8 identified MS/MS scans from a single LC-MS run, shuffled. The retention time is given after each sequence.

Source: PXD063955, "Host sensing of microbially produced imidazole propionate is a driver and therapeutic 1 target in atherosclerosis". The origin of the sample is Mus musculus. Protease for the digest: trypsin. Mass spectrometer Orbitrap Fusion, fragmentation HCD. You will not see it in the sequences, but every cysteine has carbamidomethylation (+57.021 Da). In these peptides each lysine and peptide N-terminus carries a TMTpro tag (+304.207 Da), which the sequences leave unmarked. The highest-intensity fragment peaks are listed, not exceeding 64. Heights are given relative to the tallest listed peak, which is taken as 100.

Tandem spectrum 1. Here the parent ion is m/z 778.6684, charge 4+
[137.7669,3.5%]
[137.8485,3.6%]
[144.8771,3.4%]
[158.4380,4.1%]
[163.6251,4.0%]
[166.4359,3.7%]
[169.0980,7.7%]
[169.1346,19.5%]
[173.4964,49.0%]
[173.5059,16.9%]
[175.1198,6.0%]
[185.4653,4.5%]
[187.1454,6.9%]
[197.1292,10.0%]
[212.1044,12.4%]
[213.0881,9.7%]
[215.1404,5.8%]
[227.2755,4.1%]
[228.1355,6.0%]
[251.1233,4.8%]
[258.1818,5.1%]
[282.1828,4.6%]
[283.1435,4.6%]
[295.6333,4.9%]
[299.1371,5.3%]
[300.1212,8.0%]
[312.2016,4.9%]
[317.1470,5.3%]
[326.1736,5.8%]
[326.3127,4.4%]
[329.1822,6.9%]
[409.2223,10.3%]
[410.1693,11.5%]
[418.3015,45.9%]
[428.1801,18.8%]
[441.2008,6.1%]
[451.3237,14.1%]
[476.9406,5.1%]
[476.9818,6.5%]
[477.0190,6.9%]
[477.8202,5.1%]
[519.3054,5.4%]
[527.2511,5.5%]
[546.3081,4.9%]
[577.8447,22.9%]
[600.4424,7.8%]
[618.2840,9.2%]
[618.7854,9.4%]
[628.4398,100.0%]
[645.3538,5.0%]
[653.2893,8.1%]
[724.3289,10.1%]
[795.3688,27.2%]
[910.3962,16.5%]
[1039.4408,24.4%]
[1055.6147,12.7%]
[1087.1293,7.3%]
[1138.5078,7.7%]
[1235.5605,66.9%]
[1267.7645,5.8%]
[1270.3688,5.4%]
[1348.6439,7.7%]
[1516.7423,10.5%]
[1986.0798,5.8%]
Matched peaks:
b(3) 628.4398
y(11) 1235.5605
b(1) 418.3015
y(7) 795.3688
y(9) 1039.4408
PV-CO internal 169.1346
PDSQ internal 428.1801
y(8) 910.3962
b(7) 1055.6147
NP internal 212.1044
y(14) 1516.7423
y(3) 409.2223
y(6) 724.3289
PV internal 197.1292
PD internal 213.0881
y(11)²⁺+i 618.7854
y(11)²⁺ 618.2840
y(5) 653.2893
PDS internal 300.1212
a(3) 600.4424
y(10) 1138.5078
PA internal 169.0980
y(12) 1348.6439
LT-CO internal 187.1454
TIN internal 329.1822
PVED internal 441.2008
QV internal 228.1355
y(1) 175.1198
b(9) 1267.7645
LT internal 215.1404
IPD internal 326.1736
PDSQV internal 527.2511
PAL internal 282.1828
NPA internal 283.1435
ID: LPIPDSQVLTINPALPVEDAAEDYAR, probability 0.99
Retention time: 323.2 min

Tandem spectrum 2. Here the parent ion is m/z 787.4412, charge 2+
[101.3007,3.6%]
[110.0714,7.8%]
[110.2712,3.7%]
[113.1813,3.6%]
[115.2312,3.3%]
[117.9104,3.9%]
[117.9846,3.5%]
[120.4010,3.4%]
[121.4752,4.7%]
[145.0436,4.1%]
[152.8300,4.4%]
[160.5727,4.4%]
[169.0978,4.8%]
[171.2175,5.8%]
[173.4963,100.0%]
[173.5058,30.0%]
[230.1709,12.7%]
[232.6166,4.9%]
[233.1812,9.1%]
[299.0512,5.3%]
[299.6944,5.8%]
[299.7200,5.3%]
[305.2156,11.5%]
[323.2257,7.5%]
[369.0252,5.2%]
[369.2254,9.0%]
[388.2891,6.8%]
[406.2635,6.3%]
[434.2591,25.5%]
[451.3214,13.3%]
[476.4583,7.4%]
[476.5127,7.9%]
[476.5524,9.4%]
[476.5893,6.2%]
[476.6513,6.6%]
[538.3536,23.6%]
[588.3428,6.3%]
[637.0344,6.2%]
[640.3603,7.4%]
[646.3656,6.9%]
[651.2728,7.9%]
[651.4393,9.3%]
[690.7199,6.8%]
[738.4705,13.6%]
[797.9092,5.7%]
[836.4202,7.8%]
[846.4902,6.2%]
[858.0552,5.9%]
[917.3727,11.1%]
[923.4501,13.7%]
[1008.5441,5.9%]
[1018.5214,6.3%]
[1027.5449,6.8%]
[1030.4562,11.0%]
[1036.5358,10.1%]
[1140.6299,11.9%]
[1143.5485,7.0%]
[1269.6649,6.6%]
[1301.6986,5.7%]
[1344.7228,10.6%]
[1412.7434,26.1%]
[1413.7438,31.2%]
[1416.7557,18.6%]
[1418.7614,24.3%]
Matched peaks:
b(1) 434.2591
y(2) 538.3536
b(5) 923.4501
y(4) 738.4705
y(1) 451.3214
y(7) 1140.6299
intact tag 305.2156
b(6) 1036.5358
y(3) 651.4393
b(4) 836.4202
y(6) 1027.5449
b(6)-H2O 1018.5214
a(1) 406.2635
a(6) 1008.5441
ID: EICESISK, probability 0.99
Retention time: 88.7 min

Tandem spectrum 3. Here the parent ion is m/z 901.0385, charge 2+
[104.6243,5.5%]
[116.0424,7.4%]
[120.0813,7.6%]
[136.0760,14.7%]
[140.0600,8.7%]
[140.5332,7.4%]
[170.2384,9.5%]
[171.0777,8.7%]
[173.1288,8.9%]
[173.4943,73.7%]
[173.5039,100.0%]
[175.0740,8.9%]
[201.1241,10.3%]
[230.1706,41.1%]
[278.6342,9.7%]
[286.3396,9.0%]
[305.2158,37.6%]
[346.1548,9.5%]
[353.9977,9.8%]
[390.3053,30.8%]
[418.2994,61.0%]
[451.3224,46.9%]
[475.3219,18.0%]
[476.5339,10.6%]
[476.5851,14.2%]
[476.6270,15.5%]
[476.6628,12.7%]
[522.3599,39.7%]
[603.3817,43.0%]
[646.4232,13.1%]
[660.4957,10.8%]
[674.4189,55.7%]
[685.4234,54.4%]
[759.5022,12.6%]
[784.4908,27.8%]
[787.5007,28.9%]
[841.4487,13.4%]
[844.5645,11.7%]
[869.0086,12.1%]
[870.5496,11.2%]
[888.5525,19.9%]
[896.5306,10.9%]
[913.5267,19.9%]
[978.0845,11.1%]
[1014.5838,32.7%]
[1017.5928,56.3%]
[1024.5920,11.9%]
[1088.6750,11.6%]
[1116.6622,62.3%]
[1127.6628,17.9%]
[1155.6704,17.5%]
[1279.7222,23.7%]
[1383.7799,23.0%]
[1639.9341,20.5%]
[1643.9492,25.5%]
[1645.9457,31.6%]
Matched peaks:
b(8) 1116.6622
b(1) 418.2994
b(7) 1017.5928
b(4) 674.4189
y(3) 685.4234
y(1) 451.3224
b(3) 603.3817
y(2) 522.3599
intact tag 305.2158
y(6) 1014.5838
a(1) 390.3053
b(5) 787.5007
y(4) 784.4908
b(9) 1279.7222
y(10) 1383.7799
y(5) 913.5267
b(6) 888.5525
b(2) 475.3219
y(7) 1127.6628
Y immonium 136.0760
a(4) 646.4232
a(5) 759.5022
b(6)-H2O 870.5496
ID: LGQALTEVYAK, probability 0.99
Retention time: 186.8 min

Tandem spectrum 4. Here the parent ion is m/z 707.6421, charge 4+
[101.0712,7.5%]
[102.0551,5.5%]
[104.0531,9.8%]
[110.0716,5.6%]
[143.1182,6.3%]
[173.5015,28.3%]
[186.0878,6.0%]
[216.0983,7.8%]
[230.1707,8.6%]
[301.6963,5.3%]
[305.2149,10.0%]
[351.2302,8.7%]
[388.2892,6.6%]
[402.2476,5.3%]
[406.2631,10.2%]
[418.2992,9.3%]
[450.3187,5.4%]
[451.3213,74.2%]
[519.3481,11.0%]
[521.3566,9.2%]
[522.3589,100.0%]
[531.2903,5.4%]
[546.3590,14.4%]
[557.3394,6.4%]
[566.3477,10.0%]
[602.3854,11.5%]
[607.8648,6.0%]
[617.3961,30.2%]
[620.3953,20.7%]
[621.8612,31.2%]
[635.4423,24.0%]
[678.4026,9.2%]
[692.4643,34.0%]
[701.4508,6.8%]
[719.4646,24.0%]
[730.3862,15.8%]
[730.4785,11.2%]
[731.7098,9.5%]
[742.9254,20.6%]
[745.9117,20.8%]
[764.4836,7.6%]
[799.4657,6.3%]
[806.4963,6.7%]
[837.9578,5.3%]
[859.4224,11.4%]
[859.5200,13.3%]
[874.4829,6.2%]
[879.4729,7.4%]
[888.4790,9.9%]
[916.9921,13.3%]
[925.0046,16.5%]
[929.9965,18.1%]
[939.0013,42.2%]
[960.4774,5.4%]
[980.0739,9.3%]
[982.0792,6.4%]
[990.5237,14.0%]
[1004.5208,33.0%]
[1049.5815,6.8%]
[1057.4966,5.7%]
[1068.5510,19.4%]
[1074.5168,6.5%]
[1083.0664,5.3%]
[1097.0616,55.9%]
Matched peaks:
y(2) 522.3589
y(1) 451.3213
b(18)²⁺ 1097.0616
b(15)²⁺ 939.0013
y(4) 692.4643
b(16)²⁺ 1004.5208
y(3) 635.4423
b(4) 719.4646
b(11)²⁺ 745.9117
b(3) 620.3953
b(17)²⁺ 1068.5510
b(15)-H2O²⁺ 929.9965
b(3)-H2O 602.3854
b(2) 519.3481
b(1) 406.2631
intact tag 305.2149
b(14)²⁺ 888.4790
M immonium 104.0531
SQ internal 216.0983
Q immonium 101.0712
b(14)-H2O²⁺ 879.4729
b(4)-H2O 701.4508
b(7) 1049.5815
b(5) 806.4963
QG internal 186.0878
E immonium 102.0551
b(13)²⁺ 837.9578
y(5)-NH3²⁺ 402.2476
ID: TITVSQDEGVRPSTTMQGLAK, probability 0.99
Likely also present: LQALEGENTEAQELNR, 3+, precursor 707.04. Ions: y(4) 531.2903, b(2) 546.3590, b(3) 617.3961, y(6) 730.3862, b(4) 730.4785, b(5) 859.5200, y(8) 960.4774, y(9) 1074.5168
Retention time: 124.9 min

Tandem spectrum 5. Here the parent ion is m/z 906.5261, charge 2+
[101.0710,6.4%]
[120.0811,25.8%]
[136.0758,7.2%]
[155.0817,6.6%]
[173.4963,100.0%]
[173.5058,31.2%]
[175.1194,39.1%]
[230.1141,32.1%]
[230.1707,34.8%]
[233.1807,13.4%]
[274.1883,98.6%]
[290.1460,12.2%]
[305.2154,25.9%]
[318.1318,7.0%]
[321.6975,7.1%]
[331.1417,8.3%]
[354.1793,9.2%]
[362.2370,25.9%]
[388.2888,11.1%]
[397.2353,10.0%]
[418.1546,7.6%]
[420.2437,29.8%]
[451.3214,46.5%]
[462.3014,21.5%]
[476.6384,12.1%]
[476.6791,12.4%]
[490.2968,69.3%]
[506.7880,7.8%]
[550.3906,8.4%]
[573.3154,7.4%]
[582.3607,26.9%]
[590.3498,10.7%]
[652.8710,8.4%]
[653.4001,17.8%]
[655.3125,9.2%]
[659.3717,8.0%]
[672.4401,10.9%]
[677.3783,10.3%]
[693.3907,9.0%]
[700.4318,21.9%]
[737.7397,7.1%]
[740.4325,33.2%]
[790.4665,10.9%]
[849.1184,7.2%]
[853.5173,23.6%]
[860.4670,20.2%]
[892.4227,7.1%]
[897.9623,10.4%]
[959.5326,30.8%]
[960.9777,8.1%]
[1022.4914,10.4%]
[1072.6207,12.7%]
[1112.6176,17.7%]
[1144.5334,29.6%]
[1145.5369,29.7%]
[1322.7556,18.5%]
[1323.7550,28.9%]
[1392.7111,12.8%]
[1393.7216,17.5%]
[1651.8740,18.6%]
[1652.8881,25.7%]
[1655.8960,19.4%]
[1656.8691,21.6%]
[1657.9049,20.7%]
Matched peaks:
b(2) 490.2968
y(1) 451.3214
y(4) 740.4325
b(6) 959.5326
y(9)+i 1323.7550
y(2) 582.3607
intact tag 305.2154
b(1) 362.2370
y(5) 853.5173
b(4) 700.4318
a(2) 462.3014
b(5) 860.4670
y(9) 1322.7556
y(3) 653.4001
y(7) 1112.6176
b(7) 1072.6207
a(4) 672.4401
y(9)-H2O²⁺ 652.8710
Q immonium 101.0710
ID: GQPLCVLSAMK, probability 0.99
Retention time: 190.0 min

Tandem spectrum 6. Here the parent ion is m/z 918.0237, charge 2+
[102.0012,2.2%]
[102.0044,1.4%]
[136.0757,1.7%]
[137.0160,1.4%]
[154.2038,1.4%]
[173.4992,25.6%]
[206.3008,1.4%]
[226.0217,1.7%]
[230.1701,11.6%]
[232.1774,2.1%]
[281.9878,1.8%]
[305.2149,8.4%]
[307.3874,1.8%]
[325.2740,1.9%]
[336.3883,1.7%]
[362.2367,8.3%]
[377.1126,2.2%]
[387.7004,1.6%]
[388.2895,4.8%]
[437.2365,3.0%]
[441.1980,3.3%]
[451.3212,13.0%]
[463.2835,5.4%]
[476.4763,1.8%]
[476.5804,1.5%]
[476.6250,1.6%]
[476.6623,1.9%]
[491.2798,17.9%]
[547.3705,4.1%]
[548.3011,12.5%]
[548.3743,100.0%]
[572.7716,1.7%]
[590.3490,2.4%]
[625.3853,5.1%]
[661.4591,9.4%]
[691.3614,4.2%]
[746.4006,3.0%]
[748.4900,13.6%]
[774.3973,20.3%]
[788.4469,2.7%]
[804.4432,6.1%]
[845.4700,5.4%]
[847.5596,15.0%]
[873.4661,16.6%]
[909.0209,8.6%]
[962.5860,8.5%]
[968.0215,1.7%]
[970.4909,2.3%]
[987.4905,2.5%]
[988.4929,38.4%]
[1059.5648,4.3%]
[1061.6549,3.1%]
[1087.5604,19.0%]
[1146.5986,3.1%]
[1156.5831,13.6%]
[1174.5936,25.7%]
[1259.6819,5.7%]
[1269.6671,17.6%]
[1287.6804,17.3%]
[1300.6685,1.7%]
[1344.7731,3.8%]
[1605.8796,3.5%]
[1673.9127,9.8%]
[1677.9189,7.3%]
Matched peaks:
y(2) 548.3743
b(7) 988.4929
b(9) 1174.5936
b(5) 774.3973
b(8) 1087.5604
b(2) 491.2798
b(10)-H2O 1269.6671
b(10) 1287.6804
b(6) 873.4661
y(5) 847.5596
y(4) 748.4900
b(9)-H2O 1156.5831
y(1) 451.3212
b(3) 548.3011
y(3) 661.4591
precursor-H2O²⁺ 909.0209
y(6) 962.5860
intact tag 305.2149
b(1) 362.2367
a(10) 1259.6819
a(6) 845.4700
a(2) 463.2835
a(8) 1059.5648
y(10) 1344.7731
PEVD internal 441.1980
y(7) 1061.6549
a(9) 1146.5986
a(5) 746.4006
b(7)-H2O 970.4909
ID: GEGPEVDVSLPK, probability 0.99
Retention time: 143.4 min

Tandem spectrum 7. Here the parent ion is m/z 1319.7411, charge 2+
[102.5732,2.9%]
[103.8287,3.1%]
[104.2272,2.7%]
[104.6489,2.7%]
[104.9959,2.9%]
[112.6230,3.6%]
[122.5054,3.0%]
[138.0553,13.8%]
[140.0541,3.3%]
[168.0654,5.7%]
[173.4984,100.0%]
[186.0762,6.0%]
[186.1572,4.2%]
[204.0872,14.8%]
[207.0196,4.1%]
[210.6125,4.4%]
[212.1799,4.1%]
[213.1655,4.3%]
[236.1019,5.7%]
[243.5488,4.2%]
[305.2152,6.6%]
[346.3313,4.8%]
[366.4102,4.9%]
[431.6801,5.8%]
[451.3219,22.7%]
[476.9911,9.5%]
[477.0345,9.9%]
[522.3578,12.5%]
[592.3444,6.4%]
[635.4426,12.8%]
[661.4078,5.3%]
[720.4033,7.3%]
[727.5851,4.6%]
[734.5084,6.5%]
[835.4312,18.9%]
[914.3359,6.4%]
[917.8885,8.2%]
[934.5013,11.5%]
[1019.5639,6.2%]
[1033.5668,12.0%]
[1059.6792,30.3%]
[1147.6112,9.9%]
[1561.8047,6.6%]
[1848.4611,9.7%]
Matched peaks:
y(7) 1059.6792
y(1) 451.3219
b(5) 835.4312
y(3) 635.4426
y(2) 522.3578
b(7) 1033.5668
b(6) 934.5013
b(8) 1147.6112
b(4) 720.4033
intact tag 305.2152
b(12)-H2O 1561.8047
y(4) 734.5084
b(2) 592.3444
ID: TWGADVVNMTTVPEVVLAK, probability 0.99
Retention time: 304.6 min

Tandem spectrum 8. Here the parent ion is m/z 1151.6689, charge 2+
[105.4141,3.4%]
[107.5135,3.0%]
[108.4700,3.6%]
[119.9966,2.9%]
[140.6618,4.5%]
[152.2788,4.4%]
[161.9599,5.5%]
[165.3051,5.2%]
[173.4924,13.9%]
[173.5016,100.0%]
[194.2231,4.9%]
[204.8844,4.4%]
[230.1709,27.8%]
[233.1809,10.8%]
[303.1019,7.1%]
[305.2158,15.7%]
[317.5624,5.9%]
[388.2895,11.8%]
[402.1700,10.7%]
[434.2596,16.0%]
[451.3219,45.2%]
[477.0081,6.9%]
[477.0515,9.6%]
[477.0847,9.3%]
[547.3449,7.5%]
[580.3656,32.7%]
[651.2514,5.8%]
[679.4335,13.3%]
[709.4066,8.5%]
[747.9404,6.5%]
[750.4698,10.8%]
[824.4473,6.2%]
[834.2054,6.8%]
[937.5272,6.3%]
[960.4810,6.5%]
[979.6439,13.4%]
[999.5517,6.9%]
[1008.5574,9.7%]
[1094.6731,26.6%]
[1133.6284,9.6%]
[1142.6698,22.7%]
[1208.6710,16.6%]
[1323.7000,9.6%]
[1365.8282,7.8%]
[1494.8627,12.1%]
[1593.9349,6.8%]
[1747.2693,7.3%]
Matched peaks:
y(1) 451.3219
y(2) 580.3656
b(4) 1094.6731
precursor-H2O²⁺ 1142.6698
y(8) 1208.6710
b(1) 434.2596
intact tag 305.2158
b(3) 979.6439
b(8) 1494.8627
y(6) 1008.5574
y(9) 1323.7000
y(3) 709.4066
b(7) 1365.8282
b(2) 547.3449
b(9) 1593.9349
b(8)²⁺ 747.9404
y(5) 937.5272
ID: EIKDSLAEVEEK, probability 0.99
Retention time: 139.7 min